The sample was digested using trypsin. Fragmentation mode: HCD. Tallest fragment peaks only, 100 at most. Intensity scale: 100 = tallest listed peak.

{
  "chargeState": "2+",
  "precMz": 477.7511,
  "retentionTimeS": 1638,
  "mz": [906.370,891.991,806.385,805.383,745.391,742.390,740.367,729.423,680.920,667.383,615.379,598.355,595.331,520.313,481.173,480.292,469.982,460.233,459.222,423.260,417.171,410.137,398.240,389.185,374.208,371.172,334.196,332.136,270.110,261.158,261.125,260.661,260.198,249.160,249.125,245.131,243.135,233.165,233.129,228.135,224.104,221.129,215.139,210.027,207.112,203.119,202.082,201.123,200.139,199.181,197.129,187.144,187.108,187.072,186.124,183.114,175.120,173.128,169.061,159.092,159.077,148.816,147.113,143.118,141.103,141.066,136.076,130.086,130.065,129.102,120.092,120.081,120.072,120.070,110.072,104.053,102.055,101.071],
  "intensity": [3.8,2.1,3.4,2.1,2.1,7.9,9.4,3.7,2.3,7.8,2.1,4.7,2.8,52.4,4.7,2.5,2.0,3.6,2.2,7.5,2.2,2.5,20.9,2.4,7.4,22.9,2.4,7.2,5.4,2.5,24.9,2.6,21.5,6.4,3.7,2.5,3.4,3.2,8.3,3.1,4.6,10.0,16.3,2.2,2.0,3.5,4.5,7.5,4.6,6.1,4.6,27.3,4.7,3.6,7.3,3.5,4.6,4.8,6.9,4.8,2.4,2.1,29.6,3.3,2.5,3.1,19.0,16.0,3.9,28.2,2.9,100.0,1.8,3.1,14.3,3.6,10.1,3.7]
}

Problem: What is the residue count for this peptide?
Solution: Number of residues: 8.

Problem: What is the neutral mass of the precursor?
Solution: From (m/z − 1.00728) × 2 we get 953.488 Da.

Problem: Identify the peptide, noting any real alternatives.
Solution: EGTFPYIK 99%

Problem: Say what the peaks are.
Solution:
y1	147.113
y2	260.198
y3	423.260
y4	520.313
y4++	260.661
y5	667.383
y5++	334.196
b2	187.072
y1-H2O	129.102
y1-NH3	130.086
b2-H2O	169.061
b3-H2O	270.110
a1	102.055
a2	159.077
int. TF-CO	221.129
int. PY-CO	233.129
int. FP	245.131
int. TF	249.125
int. PY	261.125
int. PYI	374.208
F immonium	120.081
Y immonium	136.076

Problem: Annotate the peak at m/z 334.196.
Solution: m/z 334.196 is labelled y5++, which refers to the last 5 residues (FPYIK), charge 2+.